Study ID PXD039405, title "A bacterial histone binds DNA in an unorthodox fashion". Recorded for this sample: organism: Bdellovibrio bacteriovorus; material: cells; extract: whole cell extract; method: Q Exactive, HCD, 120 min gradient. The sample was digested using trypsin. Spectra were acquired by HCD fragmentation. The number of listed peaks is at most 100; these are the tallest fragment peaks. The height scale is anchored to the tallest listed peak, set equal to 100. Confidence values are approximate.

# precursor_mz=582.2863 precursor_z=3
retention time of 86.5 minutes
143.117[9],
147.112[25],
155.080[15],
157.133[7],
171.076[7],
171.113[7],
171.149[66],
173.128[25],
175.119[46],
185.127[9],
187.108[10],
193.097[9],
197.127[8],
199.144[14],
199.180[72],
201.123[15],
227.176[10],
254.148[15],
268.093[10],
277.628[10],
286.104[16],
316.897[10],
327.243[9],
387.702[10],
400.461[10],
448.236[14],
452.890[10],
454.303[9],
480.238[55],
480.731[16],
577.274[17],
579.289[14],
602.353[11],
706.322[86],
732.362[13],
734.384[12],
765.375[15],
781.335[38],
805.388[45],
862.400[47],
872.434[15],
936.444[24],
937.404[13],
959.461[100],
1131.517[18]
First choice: VVDSTLGNPGVEEC[+57.0215]IR
ID confidence: 0.90
Mass error: -5.2 ppm
Bonds covered: 8 of 15
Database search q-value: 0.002
Observed mass: 1743.837 Da
Residues the ladder does not order: D3-N8, C14-I15
Assigned peaks: 143.117 LG-CO internal; 155.080 PG internal; 171.113 LG internal; 171.149 a2; 175.119 y1; 199.144 b2; 254.148 PGV internal; 448.236 y3; 480.238 y8 2+; 577.274 y4; 706.322 y5; 805.388 y6; 862.400 y7; 959.461 y8